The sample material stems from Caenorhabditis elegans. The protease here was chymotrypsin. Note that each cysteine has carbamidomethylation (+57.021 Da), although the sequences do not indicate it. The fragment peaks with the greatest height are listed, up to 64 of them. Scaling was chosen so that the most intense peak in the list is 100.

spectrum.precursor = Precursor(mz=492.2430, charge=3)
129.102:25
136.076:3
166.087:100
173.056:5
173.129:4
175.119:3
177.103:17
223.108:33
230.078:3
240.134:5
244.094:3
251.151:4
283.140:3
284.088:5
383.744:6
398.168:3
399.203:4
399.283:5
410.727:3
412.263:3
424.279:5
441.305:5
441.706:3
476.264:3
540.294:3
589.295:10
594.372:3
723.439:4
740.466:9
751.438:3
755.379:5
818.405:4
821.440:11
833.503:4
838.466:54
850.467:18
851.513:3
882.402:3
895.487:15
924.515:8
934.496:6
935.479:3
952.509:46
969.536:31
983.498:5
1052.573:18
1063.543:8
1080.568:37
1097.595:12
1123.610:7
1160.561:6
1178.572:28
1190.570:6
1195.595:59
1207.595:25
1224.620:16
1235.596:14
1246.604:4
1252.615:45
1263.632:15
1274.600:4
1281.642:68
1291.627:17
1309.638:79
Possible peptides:
1. RKRPGQDGGQDGGF	confident
Modified residues: none
Chemical formula: C60H95N23O21
Calculated mass: 1473.7073 Da
Precursor mass error: -0.1 ppm
Matched intensity: 73%
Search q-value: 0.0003
Measured neutral mass: 1473.707 Da
Matched peaks:
- 166.087: y1
- 173.056: int. DG
- 223.108: y2
- 230.078: int. DGG
- 244.094: int. QD
- 283.140: int. PGQ
- 398.168: int. PGQD
- 410.727: b7-H2O++
- 424.279: b3-NH3
- 441.305: b3
- 589.295: b11-H2O++
- 723.439: b6
- 821.440: b7-NH3
- 838.466: b7
- 895.487: b8
- 924.515: a9
- 934.496: b9-H2O
- 935.479: b9-NH3
- 952.509: b9
- 1052.573: a10
- 1063.543: b10-NH3
- 1080.568: b10
- 1178.572: b11-NH3
- 1195.595: b11
- 1224.620: a12
- 1235.596: b12-NH3
- 1252.615: b12
- 1281.642: a13
- 1291.627: b13-H2O
- 1309.638: b13